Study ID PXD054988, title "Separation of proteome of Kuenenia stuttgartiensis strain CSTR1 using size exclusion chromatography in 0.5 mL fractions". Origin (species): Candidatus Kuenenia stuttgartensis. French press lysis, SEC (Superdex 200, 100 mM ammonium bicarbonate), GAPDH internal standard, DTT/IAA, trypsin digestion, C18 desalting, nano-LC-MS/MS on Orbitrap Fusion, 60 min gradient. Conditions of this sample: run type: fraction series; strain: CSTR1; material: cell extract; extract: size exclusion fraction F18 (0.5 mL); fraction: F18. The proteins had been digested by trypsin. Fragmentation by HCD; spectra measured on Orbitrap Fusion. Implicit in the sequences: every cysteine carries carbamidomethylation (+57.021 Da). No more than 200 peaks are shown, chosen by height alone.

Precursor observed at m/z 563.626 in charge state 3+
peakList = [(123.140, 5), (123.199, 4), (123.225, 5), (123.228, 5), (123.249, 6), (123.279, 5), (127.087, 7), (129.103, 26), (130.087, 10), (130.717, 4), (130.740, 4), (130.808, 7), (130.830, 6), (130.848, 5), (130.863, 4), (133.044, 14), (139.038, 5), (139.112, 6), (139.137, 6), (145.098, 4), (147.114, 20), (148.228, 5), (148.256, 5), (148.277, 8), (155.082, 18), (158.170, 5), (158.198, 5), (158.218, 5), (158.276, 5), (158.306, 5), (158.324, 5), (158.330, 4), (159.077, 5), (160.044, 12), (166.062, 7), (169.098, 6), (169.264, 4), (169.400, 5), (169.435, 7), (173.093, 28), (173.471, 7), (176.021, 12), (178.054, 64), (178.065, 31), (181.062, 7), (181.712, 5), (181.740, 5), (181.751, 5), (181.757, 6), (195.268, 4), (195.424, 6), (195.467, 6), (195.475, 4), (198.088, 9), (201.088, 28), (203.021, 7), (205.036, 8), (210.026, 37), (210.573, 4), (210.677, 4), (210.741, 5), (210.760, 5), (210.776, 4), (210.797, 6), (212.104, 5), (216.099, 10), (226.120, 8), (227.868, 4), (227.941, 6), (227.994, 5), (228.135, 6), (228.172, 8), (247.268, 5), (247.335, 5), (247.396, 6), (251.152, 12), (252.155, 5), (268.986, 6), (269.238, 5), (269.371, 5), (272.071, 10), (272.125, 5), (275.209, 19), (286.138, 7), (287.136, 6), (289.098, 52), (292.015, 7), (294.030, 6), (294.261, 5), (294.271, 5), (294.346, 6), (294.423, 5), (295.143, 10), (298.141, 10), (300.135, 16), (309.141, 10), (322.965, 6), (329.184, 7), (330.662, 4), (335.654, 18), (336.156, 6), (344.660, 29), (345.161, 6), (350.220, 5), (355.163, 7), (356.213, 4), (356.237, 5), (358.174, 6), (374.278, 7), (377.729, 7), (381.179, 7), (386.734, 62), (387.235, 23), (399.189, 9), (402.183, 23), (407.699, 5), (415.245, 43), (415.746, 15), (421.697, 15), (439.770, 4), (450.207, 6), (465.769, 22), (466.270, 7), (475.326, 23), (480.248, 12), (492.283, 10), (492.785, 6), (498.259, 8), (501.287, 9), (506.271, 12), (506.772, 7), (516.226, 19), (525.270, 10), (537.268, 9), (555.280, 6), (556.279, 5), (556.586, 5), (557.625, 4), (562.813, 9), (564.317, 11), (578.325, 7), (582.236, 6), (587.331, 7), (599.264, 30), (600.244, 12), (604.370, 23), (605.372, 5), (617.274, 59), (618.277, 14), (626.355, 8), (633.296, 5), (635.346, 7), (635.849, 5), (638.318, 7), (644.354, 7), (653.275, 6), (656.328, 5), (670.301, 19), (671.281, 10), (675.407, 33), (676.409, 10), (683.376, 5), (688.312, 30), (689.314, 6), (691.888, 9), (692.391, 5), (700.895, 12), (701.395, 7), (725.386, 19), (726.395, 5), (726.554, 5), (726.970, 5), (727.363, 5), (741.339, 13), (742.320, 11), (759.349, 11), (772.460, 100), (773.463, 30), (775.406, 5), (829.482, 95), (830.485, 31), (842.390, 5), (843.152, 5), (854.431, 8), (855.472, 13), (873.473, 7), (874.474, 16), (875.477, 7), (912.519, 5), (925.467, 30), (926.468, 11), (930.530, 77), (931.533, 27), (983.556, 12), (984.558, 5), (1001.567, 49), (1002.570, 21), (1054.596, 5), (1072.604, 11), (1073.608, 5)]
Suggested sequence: CQINTAATGPAETVKK
Probability: 0.99
Alternatives: n/a
Modified residues: only the fixed ones | Elemental formula: C70H121N21O25S | Theoretical neutral mass: 1687.8563 Da | Bonds covered: 14 of 15 | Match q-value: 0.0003 | Protein: Putative superoxide reductase (KsCSTR_48350, Q1PVQ5) | Species: Kuenenia stuttgartiensis | Peptide ends: one end was not made by the enzyme | Residues the ladder does not order: C1-Q2
Peak assignments:
- 772.460: y7
- 829.482: y8
- 930.530: y9
- 386.734: y7^2
- 617.274: b5
- 289.098: b2
- 1001.567: y10
- 415.245: y8^2
- 675.407: y6
- 830.485: y8+i
- 773.463: y7+i
- 599.264: b5-H2O
- 688.312: b6
- 173.093: TA internal
- 201.088: AE internal
- 931.533: y9+i
- 129.103: y1-H2O
- 387.235: y7^2+i
- 402.183: b3
- 604.370: y5
- 475.326: y4
- 465.769: y9^2
- 1002.570: y10+i
- 147.114: y1
- 670.301: b6-H2O
- 516.226: b4
- 275.209: y2
- 155.082: GP internal
- 415.746: y8^2+i
- 618.277: b5+i
- 133.044: a1
- 741.339: b7-H2O
- 600.244: b5-NH3
- 983.556: y10-H2O
- 700.895: y14^2
- 742.320: b7-NH3
- 759.349: b7
- 1072.604: y11
- 676.409: y6+i
- 671.281: b6-NH3
- 298.141: PAE internal
- 272.071: b2-NH3
- 492.283: y10-H2O^2
- 216.099: NT internal
- 130.087: y1-NH3
- 691.888: y14-H2O^2
- 399.189: PAET internal
- 501.287: y10^2
- 198.088: NT-H2O internal
- 226.120: GPA internal
- 498.259: PAETV internal
- 626.355: PAETVK internal
- 228.172: VK internal
- 466.270: y9^2+i
- 355.163: GPAE internal
- 374.278: y3
- 578.325: y12-H2O^2
- 644.354: y13^2
- 329.184: INT internal
- 701.395: y14^2+i
- 635.346: y13-H2O^2
- 127.087: GP-CO internal
- 587.331: y12^2
- 377.729: y7-H2O^2
- 689.314: b6+i
- 228.135: IN internal
- 492.785: y10-H2O^2+i
- 358.174: NTAA internal
- 287.136: NTA internal
- 169.098: PA internal
- 605.372: y5+i
- 159.077: TG internal
- 1054.596: y11-H2O
- 635.849: y13-H2O^2+i
- 692.391: y14-H2O^2+i
- 842.390: b8-H2O
- 984.558: y10-H2O+i
- 1073.608: y11+i
- 912.519: y9-H2O
- 557.625: precursor-H2O^3
- 145.098: TA-CO internal